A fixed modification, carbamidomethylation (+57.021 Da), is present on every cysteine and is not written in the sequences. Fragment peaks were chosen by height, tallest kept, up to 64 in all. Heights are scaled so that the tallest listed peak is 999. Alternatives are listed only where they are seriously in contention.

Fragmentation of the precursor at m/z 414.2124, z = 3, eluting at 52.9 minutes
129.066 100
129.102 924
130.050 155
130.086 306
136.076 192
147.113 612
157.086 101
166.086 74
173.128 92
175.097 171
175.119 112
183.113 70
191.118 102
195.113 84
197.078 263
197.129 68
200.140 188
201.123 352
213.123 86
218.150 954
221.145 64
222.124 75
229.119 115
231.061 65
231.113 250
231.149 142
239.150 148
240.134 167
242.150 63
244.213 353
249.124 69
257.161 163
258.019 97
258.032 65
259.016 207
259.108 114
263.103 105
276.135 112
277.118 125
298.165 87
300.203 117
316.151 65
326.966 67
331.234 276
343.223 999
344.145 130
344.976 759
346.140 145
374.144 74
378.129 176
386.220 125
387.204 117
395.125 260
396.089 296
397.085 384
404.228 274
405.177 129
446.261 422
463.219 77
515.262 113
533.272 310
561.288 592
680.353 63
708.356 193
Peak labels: 147.113 -> y1 +K; 218.150 -> y2 +A; 331.234 -> y3 +I; 446.261 -> y4 +D; 561.288 -> y5 +D; 708.356 -> y6 +F; 257.161 -> b2 +KQ; 404.228 -> b3 +F; 533.272 -> b4 +E; 129.102 -> y1-H2O; 130.086 -> y1-NH3; 200.140 -> y2-H2O; 201.123 -> y2-NH3; 239.150 -> b2-H2O; 240.134 -> b2-NH3; 386.220 -> b3-H2O; 387.204 -> b3-NH3; 515.262 -> b4-H2O; 344.145 -> DDI internal; 378.129 -> FDD internal; 405.177 -> QFE internal
ID: KQFEFDDIAK 0.99
Mods: none
Precursor error: +1.5 ppm
Cleavages seen: 8 of 9
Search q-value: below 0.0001
Protein: Nuclease domain containing protein (EHI_101240, C4M8B5)
Protein's organism: Entamoeba histolytica
Observed mass: 1239.615 Da

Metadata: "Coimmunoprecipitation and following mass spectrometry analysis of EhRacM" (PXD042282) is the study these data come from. The sample was obtained from Entamoeba histolytica HM-1:IMSS. The sample: strain: HM-1:IMSS; material: trophozoites; genotype: HA-EhRacM overexpression; treatment: DSP crosslinking; medium: BIS medium; extract: anti-HA co-immunoprecipitation eluate. Cleaved with trypsin. Recorded on Orbitrap Fusion Lumos.